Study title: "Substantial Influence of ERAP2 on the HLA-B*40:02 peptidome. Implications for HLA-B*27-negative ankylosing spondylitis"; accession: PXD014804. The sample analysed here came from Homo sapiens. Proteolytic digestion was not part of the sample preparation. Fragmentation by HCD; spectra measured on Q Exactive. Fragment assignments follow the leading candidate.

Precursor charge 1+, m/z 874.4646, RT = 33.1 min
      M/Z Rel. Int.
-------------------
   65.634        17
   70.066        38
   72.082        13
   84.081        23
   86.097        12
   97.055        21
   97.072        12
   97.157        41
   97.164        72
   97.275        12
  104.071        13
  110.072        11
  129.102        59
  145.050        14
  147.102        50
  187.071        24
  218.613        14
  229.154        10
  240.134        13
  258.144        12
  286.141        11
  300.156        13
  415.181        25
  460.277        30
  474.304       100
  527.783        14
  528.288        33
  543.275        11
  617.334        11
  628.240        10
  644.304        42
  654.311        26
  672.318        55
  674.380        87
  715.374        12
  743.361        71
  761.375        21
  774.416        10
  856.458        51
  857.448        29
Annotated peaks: 474.304 (y(4)), 674.380 (y(6)), 644.304 (b(6)), 743.361 (b(7)), 715.374 (a(7)), 856.458 (precursor-H2O), 857.448 (precursor-NH3), 72.082 (V immonium), 86.097 (L/I immonium)
Match: AEAESRVL, 90%
Calculated monoisotopic mass: 873.4556 Da | Error: +2.0 ppm | Share of listed intensity explained: 37% | Cleavages seen: 4 of 7 | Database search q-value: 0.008 | Taxon: Homo sapiens | Precursor neutral mass: 873.457 Da | Residues the ladder does not order: A1-E2, A3-E4, S5-R6